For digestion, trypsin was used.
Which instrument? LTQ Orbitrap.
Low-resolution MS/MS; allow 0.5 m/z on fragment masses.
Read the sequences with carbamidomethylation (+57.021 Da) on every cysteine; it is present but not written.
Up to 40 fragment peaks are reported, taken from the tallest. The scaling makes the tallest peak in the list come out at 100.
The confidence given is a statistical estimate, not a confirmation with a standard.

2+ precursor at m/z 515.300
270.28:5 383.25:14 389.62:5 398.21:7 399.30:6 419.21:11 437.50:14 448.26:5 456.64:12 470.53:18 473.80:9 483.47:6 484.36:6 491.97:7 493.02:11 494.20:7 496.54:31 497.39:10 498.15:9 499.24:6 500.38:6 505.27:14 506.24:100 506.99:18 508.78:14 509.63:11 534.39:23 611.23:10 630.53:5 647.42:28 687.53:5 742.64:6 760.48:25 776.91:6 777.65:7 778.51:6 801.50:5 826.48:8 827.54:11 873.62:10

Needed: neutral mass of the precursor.
M = (m/z − 1.00728) × 2 = 1028.585 Da.

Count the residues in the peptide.
The peptide is 10 residues long.

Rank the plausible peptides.
* GVILLDGTNK | 99%

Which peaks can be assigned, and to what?
b3 = 270.28; b4 = 383.25; y4 = 419.21; y8(2+) = 437.50; b5 = 496.54; b5 iso1 = 497.39; precursor-H2O(2+) = 506.24; y5 = 534.39; b6 = 611.23; y6 = 647.42; y7 = 760.48; y8 = 873.62

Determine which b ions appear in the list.
b3, b4, b5 and b6.

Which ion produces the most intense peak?
The peak at m/z 506.24 is assigned to precursor-H2O(2+), which represents the whole peptide after loss of water.

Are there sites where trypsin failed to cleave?
No missed cleavages.

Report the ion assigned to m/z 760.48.
The m/z 760.48 peak is y7, meaning the last 7 residues (LLDGTNK), charge 1+.